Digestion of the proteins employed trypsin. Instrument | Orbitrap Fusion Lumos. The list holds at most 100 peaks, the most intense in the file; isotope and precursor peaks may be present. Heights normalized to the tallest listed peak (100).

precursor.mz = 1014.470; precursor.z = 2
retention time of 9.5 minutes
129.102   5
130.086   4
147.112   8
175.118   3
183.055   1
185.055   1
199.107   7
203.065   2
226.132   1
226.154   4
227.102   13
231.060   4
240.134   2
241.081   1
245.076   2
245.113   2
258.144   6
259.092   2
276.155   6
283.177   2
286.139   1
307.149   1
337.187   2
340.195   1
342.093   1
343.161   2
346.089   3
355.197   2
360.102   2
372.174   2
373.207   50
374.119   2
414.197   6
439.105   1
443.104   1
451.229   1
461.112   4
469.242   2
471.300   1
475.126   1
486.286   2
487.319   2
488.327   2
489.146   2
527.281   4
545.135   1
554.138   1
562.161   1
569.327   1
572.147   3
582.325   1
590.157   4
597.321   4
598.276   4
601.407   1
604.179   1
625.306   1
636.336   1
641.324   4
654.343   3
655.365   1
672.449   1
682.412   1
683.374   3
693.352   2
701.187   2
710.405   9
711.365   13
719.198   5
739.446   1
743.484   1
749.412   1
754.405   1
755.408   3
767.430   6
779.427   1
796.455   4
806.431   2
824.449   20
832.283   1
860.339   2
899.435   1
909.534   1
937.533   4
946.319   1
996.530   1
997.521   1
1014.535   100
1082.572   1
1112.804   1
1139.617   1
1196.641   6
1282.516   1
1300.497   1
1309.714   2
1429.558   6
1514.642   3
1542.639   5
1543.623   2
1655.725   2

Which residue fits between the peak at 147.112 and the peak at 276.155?
They sit 129.043 apart, and that matches glutamate (E) (residue mass 129.043).

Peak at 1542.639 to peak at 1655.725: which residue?
Spacing 113.086 -> leucine or isoleucine (L/I), residue mass 113.084.

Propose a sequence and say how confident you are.
DDDDEEIGGPKEELIPEK - 99%

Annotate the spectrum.
- 129.102: y1-H2O
- 130.086: y1-NH3
- 147.112: y1
- 199.107: int. PE-CO
- 203.065: a2
- 226.154: int. PK
- 227.102: int. PE
- 231.060: b2
- 241.081: int. EE-H2O
- 245.076: int. DE
- 258.144: y2-H2O
- 259.092: int. EE
- 276.155: y2
- 283.177: int. GPK
- 340.195: int. GGPK
- 342.093: int. DDE-H2O
- 346.089: b3
- 355.197: y3-H2O
- 360.102: int. DDE
- 372.174: int. EEI
- 373.207: y3
- 374.119: int. DEE
- 443.104: b4-H2O
- 461.112: b4
- 475.126: int. DDDE
- 486.286: y4
- 489.146: int. DDEE
- 562.161: a5
- 572.147: b5-H2O
- 590.157: b5
- 597.321: int. PKEEL
- 655.365: y12²⁺
- 701.187: b6-H2O
- 710.405: y6-H2O
- 719.198: b6
- 832.283: b7
- 899.435: y16²⁺
- 946.319: b9
- 1139.617: y10
- 1196.641: y11
- 1282.516: b12-H2O
- 1300.497: b12
- 1309.714: y12
- 1429.558: b13
- 1514.642: a14
- 1542.639: b14
- 1655.725: b15

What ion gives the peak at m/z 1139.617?
Assignment for m/z 1139.617: y10, i.e. the last 10 residues (GPKEELIPEK), charge 1+.

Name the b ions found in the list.
b2, b3, b4, b5, b6, b7, b9, b12, b13, b14 and b15.